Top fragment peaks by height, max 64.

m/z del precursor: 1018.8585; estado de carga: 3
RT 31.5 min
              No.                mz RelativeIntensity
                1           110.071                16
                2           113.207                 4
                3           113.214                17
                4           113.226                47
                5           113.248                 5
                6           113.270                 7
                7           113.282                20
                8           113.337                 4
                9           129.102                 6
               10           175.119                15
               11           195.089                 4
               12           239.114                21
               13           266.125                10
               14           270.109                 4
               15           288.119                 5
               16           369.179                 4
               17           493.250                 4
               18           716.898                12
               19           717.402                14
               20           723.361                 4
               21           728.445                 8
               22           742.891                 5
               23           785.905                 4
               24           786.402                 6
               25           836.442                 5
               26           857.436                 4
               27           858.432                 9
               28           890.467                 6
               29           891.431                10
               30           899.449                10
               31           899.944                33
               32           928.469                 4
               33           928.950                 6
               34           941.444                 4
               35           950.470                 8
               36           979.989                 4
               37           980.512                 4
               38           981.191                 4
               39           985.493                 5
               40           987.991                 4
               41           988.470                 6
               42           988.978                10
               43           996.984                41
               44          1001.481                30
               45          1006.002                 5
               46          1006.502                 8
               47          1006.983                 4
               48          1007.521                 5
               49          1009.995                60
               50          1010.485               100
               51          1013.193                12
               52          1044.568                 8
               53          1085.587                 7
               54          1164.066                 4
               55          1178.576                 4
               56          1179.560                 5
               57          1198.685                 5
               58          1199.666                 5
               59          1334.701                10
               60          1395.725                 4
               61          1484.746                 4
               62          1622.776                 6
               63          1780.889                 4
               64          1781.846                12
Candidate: HQGGIMVLYADGKISPVEDPTLNKVTQGS
Confidence: 90%
Mods: none; Theoretical neutral mass: 3053.5492 Da; Bond coverage: 7 of 28; Protein match: Prepilin-type N-terminal cleavage/methylation domain-containing protein (Amuc_0563, B2UPC3); Species: Akkermansia muciniphila; Precursor neutral mass: 3053.554 Da
Peak assignments: b(19)-H2O++ (996.984) | imm(H) (110.071) | precursor-NH3+++ (1013.193) | b(2)+ (266.125) | y(10)+ (1044.568) | b(19)++ isotope (1006.502) | y(15)++ (786.402) | b(19)++ (1006.002) | y(14)++ (742.891) | b(8)+ (836.442) | b(7)+ (723.361) | b(15)++ (785.905) | y(14)+ (1484.746) | b(5)+ (493.250)

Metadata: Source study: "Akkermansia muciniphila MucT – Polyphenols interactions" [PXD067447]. The specimen is from Akkermansia muciniphila ATCC BAA-835. Recorded for this sample: strain: MucT (ATCC BAA-835); material: cells; medium: basal medium; treatment: vehicle control; time: 12 h. Cleavage enzyme: trypsin. Run on Orbitrap Exploris 480, fragmented with HCD.